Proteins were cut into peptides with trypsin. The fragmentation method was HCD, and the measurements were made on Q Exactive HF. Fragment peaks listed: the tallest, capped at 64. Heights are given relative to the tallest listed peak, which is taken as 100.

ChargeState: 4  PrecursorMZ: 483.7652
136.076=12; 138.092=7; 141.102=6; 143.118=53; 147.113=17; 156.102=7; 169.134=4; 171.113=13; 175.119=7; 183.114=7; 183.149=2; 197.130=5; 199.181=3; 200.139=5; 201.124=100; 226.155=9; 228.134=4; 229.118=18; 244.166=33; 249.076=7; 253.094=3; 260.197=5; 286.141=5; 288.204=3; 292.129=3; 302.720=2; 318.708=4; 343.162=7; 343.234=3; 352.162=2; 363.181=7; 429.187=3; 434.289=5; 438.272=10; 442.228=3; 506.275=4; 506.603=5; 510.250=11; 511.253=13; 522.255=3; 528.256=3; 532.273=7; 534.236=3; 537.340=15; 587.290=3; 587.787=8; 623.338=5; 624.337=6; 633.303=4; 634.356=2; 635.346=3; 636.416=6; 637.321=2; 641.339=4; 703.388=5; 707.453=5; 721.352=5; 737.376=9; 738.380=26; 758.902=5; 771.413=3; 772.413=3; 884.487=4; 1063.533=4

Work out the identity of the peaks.
143.118 is a2 | 244.166 is y2 | 147.113 is y1 | 171.113 is b2 | 136.076 is Y immonium | 226.155 is y2-18 | 286.141 is b3 | 703.388 is y12^2 | 758.902 is y13-17^2 | 641.339 is b12-17^2 | 343.234 is y3 | 528.256 is internal HYQV | 429.187 is internal HYQ | 771.413 is y6 | 352.162 is internal DHV | 634.356 is y5

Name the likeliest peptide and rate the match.
#1 GLDIQGIDHVIHYQVPK [high, 99%]
Probably mixed in: DINLFGMR [z=2] - 175.119 is y1 | 229.118 is b2 | 343.162 is b3 | 363.181 is y3 | 510.250 is y4 | 623.338 is y5 | 737.376 is y6